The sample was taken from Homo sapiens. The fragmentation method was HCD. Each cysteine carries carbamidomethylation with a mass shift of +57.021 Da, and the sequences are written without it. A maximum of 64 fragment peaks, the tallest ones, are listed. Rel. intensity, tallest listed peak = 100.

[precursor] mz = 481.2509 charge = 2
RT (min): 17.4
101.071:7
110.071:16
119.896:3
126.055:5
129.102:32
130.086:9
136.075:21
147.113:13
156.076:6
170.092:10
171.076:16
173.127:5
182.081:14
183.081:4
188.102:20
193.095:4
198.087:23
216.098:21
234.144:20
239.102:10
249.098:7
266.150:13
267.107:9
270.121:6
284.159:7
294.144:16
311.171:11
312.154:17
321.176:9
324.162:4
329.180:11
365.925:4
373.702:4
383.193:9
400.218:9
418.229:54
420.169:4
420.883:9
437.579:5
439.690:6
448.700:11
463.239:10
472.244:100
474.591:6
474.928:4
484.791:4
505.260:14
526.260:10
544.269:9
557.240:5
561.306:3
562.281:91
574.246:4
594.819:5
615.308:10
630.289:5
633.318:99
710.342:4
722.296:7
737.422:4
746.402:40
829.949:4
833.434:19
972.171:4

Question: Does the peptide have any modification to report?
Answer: None to report.

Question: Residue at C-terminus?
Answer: K = lysine.

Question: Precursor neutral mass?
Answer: Using (m/z − 1.00728) × 2, the mass is 960.487 Da.

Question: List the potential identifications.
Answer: QSLAGSPSSK (prob. 99%)

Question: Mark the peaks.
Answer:
101.071: a1
129.102: y1-18
130.086: y1-17
147.113: y1
188.102: a2
198.087: b2-18
216.098: b2
234.144: y2
311.171: b3-18
312.154: b3-17
321.176: y3
329.180: b3
373.702: y8^2
383.193: b4-17
400.218: b4
418.229: y4
472.244: prec-18^2
505.260: y5
526.260: b6-18
544.269: b6
562.281: y6
615.308: y7-18
633.318: y7
710.342: b8-18
746.402: y8
833.434: y9

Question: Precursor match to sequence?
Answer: The calculated m/z is 481.2511, so the error is -0.4 ppm.

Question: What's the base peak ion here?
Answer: The ion prec-18^2 gives the peak at m/z 472.244; it corresponds to the whole peptide after loss of water.

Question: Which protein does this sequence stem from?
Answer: Peroxisomal bifunctional enzyme (EHHADH, Q08426), residues 713 to 722.